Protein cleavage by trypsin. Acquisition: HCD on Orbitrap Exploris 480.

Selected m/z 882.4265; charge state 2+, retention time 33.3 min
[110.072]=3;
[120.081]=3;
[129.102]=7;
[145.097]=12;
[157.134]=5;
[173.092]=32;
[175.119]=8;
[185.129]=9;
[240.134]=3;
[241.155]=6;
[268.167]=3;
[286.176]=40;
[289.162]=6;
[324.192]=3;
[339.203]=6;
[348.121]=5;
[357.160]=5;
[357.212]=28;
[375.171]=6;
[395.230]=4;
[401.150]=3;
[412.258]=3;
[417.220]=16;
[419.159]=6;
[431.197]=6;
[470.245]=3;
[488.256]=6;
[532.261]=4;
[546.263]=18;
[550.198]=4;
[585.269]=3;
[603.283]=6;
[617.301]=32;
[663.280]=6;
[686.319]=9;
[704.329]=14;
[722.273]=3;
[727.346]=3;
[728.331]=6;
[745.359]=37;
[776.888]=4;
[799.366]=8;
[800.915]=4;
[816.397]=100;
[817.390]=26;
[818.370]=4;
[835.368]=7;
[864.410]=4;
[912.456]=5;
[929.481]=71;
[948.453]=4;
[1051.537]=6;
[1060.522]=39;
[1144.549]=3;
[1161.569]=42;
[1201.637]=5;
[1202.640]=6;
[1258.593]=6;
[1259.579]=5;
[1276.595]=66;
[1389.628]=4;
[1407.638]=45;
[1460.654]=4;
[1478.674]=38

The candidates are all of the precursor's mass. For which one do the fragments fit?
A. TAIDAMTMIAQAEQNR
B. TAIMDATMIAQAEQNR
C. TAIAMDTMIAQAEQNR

Option: C; peptide: TAIAMDTMIAQAEQNR.

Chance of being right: 99%
Explained peaks:
| m/z | ion |
|---|---|
| 175.119 | y1 |
| 289.162 | y2 |
| 417.220 | y3 |
| 546.263 | y4 |
| 617.301 | y5 |
| 745.359 | y6 |
| 816.397 | y7 |
| 929.481 | y8 |
| 1060.522 | y9 |
| 1161.569 | y10 |
| 1276.595 | y11 |
| 1407.638 | y12 |
| 1478.674 | y13 |
| 173.092 | b2 |
| 286.176 | b3 |
| 357.212 | b4 |
| 488.256 | b5 |
| 603.283 | b6 |
| 704.329 | b7 |
| 835.368 | b8 |
| 948.453 | b9 |
| 727.346 | y6-H2O |
| 728.331 | y6-NH3 |
| 799.366 | y7-NH3 |
| 912.456 | y8-NH3 |
| 1144.549 | y10-NH3 |
| 1258.593 | y11-H2O |
| 1259.579 | y11-NH3 |
| 1389.628 | y12-H2O |
| 1460.654 | y13-H2O |
| 268.167 | b3-H2O |
| 339.203 | b4-H2O |
| 470.245 | b5-H2O |
| 585.269 | b6-H2O |
| 686.319 | b7-H2O |
| 145.097 | a2 |
| 157.134 | AI-CO internal |
| 185.129 | AI internal |
| 348.121 | MDT internal |
| 419.159 | AMDT internal |
| 431.197 | IAMD internal |